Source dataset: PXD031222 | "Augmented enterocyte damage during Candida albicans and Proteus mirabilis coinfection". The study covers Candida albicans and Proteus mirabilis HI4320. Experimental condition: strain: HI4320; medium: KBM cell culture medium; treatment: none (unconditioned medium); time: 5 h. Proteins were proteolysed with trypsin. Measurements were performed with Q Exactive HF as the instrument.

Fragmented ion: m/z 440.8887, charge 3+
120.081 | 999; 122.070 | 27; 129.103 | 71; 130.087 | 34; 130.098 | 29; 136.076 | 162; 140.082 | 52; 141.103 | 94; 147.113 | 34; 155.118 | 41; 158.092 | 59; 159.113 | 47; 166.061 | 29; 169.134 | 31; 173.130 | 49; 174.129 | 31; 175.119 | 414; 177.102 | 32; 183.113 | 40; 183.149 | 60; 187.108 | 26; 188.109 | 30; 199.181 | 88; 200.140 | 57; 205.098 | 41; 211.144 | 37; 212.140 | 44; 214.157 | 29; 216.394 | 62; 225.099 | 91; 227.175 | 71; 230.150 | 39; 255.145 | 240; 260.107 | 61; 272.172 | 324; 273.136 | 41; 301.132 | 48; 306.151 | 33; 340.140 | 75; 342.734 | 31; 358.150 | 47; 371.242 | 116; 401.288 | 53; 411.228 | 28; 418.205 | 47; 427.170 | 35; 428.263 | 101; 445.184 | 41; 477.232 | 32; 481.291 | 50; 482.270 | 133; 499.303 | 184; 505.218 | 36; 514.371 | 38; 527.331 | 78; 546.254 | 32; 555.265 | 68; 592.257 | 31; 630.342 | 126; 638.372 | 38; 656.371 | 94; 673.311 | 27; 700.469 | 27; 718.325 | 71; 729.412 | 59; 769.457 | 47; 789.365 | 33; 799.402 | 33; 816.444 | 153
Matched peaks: {"immonium F": 120.081, "immonium Y": 136.076, "y1-NH3+": 158.092, "int(SV-CO)": 159.113, "y1+": 175.119, "a2+": 177.102, "int(SV)": 187.108, "b2+": 205.098, "int(HS)": 225.099, "y2-NH3+": 255.145, "int(MQ)": 260.107, "y2+": 272.172, "int(YH-CO)": 273.136, "int(YH)": 301.132, "int(GYH)": 358.150, "y3+": 371.242, "int(GYHS)": 445.184, "y4-H2O+": 481.291, "y4-NH3+": 482.270, "y4+": 499.303, "b4+": 505.218, "b5+": 592.257, "y5+": 630.342, "b6-H2O+": 673.311, "y6+": 729.412, "y7+": 816.444}
Leading candidate: FGYHSVMQVPR
Estimated probability: 0.99
PTMs: none
From protein: Large ribosomal subunit protein uL5 (rplE, B4F1J6)
Protein positions: 20-30
Species: Proteus mirabilis
Order not shown by the fragments: F1-G2, Y3-H4